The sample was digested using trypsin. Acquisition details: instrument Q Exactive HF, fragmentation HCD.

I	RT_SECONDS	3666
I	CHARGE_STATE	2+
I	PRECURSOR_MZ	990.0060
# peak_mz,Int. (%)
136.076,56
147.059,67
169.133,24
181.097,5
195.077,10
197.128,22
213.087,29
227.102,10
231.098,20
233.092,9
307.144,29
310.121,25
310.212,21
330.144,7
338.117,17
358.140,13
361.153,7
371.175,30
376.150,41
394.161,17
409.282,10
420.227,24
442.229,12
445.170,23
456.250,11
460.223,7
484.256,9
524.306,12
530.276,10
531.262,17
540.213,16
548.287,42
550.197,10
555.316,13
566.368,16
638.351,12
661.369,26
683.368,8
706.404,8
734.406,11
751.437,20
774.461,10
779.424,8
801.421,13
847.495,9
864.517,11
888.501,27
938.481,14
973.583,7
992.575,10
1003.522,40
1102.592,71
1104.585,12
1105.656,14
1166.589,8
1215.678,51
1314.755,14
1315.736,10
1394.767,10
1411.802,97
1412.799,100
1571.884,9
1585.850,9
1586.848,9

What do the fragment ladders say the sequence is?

The neutral mass is 1977.997 Da for the 2+ precursor at m/z 990.0060.

For the y series, read from the C-terminus and start from water plus a proton (19.018):
y2 307.144: +288.126 = perhaps C(+57.02) + K (order unknown)
y3 420.227: +113.083 = L/I
y4 548.287: +128.060 = Q
y5 661.369: +113.082 = L/I
y6 774.461: +113.092 = L/I
y7 888.501: +114.040 = N
y8 1003.522: +115.021 = D
y9 1102.592: +99.070 = V
y10 1215.678: +113.086 = L/I
y11 1314.755: +99.077 = V
y12 1411.802: +97.047 = P
y(n) 1585.850: +174.048 = a gap consistent with S + S
From the final y ion to the full peptide (MH+): 393.15 = an open gap

Stepping through the b ions from the N-terminus, beginning from a proton (1.007):
b2 231.098: +230.091 = perhaps E + T, or M + V (order unknown)
b3 394.161: +163.063 = Y

Combined: [gap 230.091]Y[gap 174.048]PVLVDNLLQL[gap 288.126]. These steps give only the mass of each gap. Leu and Ile weigh the same, so both are written L.

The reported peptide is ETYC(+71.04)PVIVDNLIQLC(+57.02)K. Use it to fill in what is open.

230.091 = ET (calculated 230.090)
174.048 = C(+71.04) (calculated 174.046)
288.126 = C(+57.02)K (calculated 288.126)
Whole peptide: calculated 1977.990 Da, measured 1977.997.

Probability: 90%
Annotation:
- 307.14: y2
- 420.23: y3
- 548.29: y4
- 661.37: y5
- 774.46: y6
- 888.50: y7
- 1003.52: y8
- 1102.59: y9
- 1215.68: y10
- 1314.76: y11
- 1411.80: y12
- 706.40: y12^2
- 1585.85: y13
- 231.10: b2
- 394.16: b3
- 530.28: y4-H2O
- 531.26: y4-NH3
- 1394.77: y12-NH3
- 213.09: b2-H2O
- 376.15: b3-H2O
- 550.20: b4-H2O
- 169.13: int. PV-CO
- 197.13: int. PV
- 310.12: int. YC(+71.04)-CO
- 310.21: int. PVI
- 338.12: int. YC(+71.04)
- 371.18: int. C(+71.04)PV
- 409.28: int. PVIV
- 442.23: int. IVDN
- 484.26: int. C(+71.04)PVI
- 524.31: int. PVIVD
- 638.35: int. PVIVDN
- 136.08: imm(Y)
- 1412.80: y12 iso1
- 1586.85: y13 iso1